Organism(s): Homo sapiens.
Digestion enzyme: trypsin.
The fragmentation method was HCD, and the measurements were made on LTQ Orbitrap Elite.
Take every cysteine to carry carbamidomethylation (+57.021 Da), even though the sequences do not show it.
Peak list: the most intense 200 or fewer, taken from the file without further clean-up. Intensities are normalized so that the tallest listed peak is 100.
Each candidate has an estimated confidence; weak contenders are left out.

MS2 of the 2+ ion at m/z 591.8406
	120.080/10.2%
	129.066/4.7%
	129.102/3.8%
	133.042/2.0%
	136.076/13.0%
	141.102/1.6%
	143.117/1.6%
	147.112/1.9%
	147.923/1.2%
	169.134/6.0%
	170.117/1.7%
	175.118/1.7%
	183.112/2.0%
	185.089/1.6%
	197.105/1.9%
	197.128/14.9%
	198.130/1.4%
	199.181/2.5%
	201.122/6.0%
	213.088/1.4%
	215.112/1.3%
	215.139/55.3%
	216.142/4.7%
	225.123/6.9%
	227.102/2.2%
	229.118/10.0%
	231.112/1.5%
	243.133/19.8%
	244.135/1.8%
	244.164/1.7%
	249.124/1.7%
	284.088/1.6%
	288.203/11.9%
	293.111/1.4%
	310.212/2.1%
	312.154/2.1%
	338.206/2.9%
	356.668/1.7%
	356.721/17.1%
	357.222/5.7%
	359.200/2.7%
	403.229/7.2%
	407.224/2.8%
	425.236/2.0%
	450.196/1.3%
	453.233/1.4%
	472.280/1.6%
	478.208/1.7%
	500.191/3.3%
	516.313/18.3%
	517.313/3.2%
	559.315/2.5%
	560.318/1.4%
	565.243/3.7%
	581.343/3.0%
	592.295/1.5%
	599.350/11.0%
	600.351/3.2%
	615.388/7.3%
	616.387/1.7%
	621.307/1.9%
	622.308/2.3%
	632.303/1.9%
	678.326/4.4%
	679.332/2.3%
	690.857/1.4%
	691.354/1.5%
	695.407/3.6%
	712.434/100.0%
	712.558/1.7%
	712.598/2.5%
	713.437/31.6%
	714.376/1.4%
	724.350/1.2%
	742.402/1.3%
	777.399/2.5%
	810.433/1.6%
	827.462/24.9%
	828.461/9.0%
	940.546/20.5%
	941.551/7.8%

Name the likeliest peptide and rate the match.
* EIIDPVLDRI | secure, 99%

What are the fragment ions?
712.43 is y6 | 215.14 is a2 | 713.44 is y6 isotope | 827.46 is y7 | 940.55 is y8 | 243.13 is b2 | 516.31 is y4 | 356.72 is y6 2+ | 197.13 is int(PV) | 288.20 is y2 | 229.12 is int(ID) | 828.46 is y7 isotope | 941.55 is y8 isotope | 403.23 is y3 | 225.12 is b2-H2O | 169.13 is int(PV-CO) | 201.12 is int(ID-CO) | 357.22 is y6 2+ isotope | 216.14 is a2 isotope | 695.41 is y6-NH3 | 517.31 is y4 isotope | 581.34 is int(PVLDR) | 338.21 is b3-H2O | 312.15 is int(DPV) | 310.21 is int(PVL) | 425.24 is int(IDPV) | 244.14 is b2 isotope | 810.43 is y7-NH3 | 453.23 is b4-H2O | 213.09 is int(DP) | 198.13 is int(PV) isotope

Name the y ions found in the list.
y2, y3, y4, y6, y7 and y8.